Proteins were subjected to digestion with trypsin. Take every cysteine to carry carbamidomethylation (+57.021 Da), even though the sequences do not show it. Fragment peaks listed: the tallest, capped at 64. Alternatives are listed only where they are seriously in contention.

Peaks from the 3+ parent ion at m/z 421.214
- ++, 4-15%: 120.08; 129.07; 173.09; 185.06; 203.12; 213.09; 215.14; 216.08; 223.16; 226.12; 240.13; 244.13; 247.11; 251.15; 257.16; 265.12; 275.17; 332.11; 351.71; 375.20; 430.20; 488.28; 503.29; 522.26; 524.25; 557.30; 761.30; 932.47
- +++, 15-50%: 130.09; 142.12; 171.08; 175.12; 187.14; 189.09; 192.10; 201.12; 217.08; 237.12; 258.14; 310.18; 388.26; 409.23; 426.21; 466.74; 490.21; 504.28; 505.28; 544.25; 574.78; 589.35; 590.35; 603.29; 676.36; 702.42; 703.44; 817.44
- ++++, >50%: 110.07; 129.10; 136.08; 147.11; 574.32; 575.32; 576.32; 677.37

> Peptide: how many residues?
The peptide is 11 residues long.

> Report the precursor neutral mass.
With 1.00728 as the proton mass, (m/z − 1.00728) × 3 = 1260.620 Da.

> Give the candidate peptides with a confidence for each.
ITDDN[Deamidated]KADLQK
Certainty: 99%

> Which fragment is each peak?
y1-18	129.10
y1-17	130.09
y1	147.11
a2	187.14
b2	215.14
y2-18	257.16
y2-17	258.14
y2	275.17
internal-TDD	332.11
y6(2+)	351.71
y3	388.26
y7(2+)	409.23
y8(2+)	466.74
y4	503.29
y9(2+)	524.25
y5-17	557.30
y5	574.32
y10(2+)	574.78
y6	702.42
y7	817.44
y8	932.47